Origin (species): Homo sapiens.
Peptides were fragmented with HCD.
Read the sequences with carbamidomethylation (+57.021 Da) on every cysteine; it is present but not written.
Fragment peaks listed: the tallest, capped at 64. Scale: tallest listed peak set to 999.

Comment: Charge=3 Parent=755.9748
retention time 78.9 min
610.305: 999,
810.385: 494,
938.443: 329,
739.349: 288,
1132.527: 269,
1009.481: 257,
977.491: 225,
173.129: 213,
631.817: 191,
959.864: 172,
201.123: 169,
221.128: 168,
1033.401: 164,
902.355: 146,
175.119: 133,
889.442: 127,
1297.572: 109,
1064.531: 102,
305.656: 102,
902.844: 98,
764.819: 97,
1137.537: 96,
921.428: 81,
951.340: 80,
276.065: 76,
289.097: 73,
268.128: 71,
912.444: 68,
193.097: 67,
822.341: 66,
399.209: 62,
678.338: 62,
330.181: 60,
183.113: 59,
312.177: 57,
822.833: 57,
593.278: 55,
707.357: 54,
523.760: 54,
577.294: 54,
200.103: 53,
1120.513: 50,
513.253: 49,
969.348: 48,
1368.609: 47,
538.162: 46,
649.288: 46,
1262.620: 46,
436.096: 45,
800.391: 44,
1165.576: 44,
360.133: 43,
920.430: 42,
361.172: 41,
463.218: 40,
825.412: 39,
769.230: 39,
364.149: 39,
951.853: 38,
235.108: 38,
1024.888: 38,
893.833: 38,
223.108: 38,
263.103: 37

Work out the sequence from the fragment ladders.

The precursor ion at m/z 755.9748 carries charge 3+, so its neutral mass is 2264.903 Da.

y ladder (C-terminus first), start = water + proton (19.018):
y1 175.119: +156.101 = R
y2 312.177: +137.058 = H
y3 399.209: +87.032 = S
y4 513.253: +114.044 = N
y5 610.305: +97.052 = P
y6 739.349: +129.044 = E
y7 810.385: +71.036 = A
y8 938.443: +128.058 = Q
y9 1009.481: +71.038 = A
y10 1137.537: +128.056 = Q
y11 1297.572: +160.035 = C(+57.02)
y12 1368.609: +71.037 = A
End of the y ladder to MH+: 897.30 = an open gap

b ladder, read from the N-terminal end, beginning with a proton (1.007):
b2 201.123: +200.116 = maybe L/I + S, or T + V; order not shown
b4 463.218: +262.095 = maybe D + F, or M + M; order not shown
b? 969.348: +506.130 = an open gap

The complement of y 1368.609 lies 435.09 from b 463.218: an open gap

Sequence with mass gaps: <gap 200.116><gap 262.095><gap 435.09>ACQAQAEPNSHR.

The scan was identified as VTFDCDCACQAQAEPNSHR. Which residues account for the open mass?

200.116 Da is VT, whose residues add up to 200.116.
262.095 Da is FD, whose residues add up to 262.095.
435.09 Da is C(cam)DC(cam), whose residues add up to 435.088.
Its calculated mass is 2264.900 Da, and the precursor gives 2264.903.

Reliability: high, 99%
Fragment matches: 175.119 y(1); 312.177 y(2); 399.209 y(3); 513.253 y(4); 610.305 y(5); 305.656 y(5)++; 739.349 y(6); 810.385 y(7); 938.443 y(8); 1009.481 y(9); 1137.537 y(10); 1297.572 y(11); 649.288 y(11)++; 1368.609 y(12); 764.819 y(13)++; 822.341 y(14)++; 902.355 y(15)++; 959.864 y(16)++; 1033.401 y(17)++; 201.123 b(2); 463.218 b(4); 969.348 b(8); 593.278 y(5)-NH3; 361.172 y(6)-H2O++; 920.430 y(8)-H2O; 1120.513 y(10)-NH3; 893.833 y(15)-NH3++; 1024.888 y(17)-NH3++; 183.113 b(2)-H2O; 330.181 b(3)-H2O; 951.340 b(8)-H2O; 173.129 a(2); 200.103 int(QA); 235.108 int(FD-CO); 263.103 int(FD); 276.065 int(DC); 289.097 int(CQ); 360.133 int(ACQ); 364.149 int(TFD); 436.096 int(CDC); 538.162 int(FDCD)